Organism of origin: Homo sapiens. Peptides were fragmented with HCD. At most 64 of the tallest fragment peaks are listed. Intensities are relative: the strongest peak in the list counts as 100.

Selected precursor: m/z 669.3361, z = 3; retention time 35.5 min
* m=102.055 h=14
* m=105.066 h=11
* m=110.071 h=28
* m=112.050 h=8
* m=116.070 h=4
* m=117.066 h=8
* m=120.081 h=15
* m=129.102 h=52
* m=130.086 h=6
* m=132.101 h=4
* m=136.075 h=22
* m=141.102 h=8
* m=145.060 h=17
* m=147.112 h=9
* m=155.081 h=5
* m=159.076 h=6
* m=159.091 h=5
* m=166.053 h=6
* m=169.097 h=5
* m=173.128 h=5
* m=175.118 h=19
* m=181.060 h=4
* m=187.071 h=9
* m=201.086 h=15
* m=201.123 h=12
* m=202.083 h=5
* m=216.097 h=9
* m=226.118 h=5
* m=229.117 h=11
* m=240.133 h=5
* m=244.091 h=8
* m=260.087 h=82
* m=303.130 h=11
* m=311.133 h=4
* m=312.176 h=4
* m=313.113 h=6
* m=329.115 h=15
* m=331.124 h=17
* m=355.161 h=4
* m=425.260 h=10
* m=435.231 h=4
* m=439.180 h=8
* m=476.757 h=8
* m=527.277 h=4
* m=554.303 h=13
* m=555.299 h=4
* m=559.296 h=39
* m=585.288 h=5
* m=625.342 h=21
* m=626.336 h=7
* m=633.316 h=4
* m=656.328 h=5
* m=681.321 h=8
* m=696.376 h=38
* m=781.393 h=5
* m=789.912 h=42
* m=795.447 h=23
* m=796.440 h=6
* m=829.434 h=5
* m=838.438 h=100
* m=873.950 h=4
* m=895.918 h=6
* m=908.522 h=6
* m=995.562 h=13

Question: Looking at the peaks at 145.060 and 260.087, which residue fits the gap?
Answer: Spacing 115.027 -> aspartate (D), residue mass 115.027.

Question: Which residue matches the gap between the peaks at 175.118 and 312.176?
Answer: The gap amounts to 137.058; the matching residue is histidine (H) at residue mass 137.059.

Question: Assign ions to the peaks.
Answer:
  102.055 imm(E)
  110.071 imm(H)
  117.066 a(2)
  141.102 int. AP-28
  145.060 b(2)
  159.076 int. DA-28
  169.097 int. AP
  173.128 int. SL-28
  175.118 y(1)
  187.071 int. DA
  201.086 int. AE
  201.123 int. SL
  244.091 int. GDA
  260.087 b(3)
  303.130 a(4)
  312.176 y(2)
  313.113 b(4)-18
  331.124 b(4)
  425.260 y(3)
  439.180 int. PPED
  554.303 y(4)
  625.342 y(5)
  681.321 int. PPEDNK
  696.376 y(6)
  781.393 y(14)-17^2
  789.912 y(14)^2
  795.447 y(7)
  829.434 y(15)-18^2
  838.438 y(15)^2
  873.950 y(16)^2
  908.522 y(8)
  995.562 y(9)

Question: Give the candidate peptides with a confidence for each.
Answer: SGDAPPEDNKSLVAAELHR
Estimated probability: 0.99

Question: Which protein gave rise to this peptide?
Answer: Golgi-associated RAB2 interactor protein 3 (GARIN3, Q8TC56), residues 190 to 208.

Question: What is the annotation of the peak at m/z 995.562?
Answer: m/z 995.562 = y(9); the last 9 residues (SLVAAELHR), charge 1+.